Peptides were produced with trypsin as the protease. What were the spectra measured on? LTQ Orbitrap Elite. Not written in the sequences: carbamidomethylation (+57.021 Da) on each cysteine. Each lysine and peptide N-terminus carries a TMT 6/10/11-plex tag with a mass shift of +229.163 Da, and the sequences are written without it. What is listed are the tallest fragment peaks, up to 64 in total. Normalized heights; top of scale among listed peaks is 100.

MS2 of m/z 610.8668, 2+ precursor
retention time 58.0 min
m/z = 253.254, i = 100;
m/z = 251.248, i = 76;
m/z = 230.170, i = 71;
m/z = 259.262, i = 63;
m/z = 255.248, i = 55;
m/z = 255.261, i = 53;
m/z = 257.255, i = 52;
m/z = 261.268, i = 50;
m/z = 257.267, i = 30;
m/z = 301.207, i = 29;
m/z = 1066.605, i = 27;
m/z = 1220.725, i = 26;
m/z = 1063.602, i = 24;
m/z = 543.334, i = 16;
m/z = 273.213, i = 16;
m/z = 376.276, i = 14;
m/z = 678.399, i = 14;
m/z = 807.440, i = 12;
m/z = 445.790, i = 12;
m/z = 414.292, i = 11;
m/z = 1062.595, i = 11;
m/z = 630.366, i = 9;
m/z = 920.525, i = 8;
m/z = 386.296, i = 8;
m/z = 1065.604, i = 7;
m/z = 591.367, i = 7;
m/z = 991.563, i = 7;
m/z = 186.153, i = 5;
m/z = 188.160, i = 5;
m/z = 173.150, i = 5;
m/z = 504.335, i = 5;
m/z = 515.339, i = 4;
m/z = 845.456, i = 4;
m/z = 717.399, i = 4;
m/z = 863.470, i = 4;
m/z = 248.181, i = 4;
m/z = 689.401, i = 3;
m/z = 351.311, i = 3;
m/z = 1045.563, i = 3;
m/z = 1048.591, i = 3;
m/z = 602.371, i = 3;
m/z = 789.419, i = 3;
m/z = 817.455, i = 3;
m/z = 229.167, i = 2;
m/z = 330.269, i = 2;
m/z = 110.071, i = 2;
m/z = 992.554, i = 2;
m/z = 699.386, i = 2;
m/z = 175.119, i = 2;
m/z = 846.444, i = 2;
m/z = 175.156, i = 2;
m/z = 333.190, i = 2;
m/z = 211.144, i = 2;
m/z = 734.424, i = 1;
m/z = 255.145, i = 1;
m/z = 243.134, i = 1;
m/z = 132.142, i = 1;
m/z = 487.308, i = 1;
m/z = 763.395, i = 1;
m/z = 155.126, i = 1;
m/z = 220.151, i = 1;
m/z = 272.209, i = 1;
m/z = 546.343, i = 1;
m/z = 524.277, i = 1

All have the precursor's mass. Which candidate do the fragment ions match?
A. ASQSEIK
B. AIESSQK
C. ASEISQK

(B)
Compare the matched b and y ions: 4 for A, 12 for B and 8 for C.

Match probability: 0.99
Assigned peaks: 230.170 tag ion, 273.213 a_1, 301.207 b_1, 376.276 y_1, 386.296 a_2, 414.292 b_2, 487.308 y_2-NH3, 504.335 y_2, 515.339 a_3, 543.334 b_3, 591.367 y_3, 602.371 a_4, 630.366 b_4, 678.399 y_4, 689.401 a_5, 699.386 b_5-H2O, 717.399 b_5, 807.440 y_5, 845.456 b_6, 920.525 y_6, 1220.725 precursor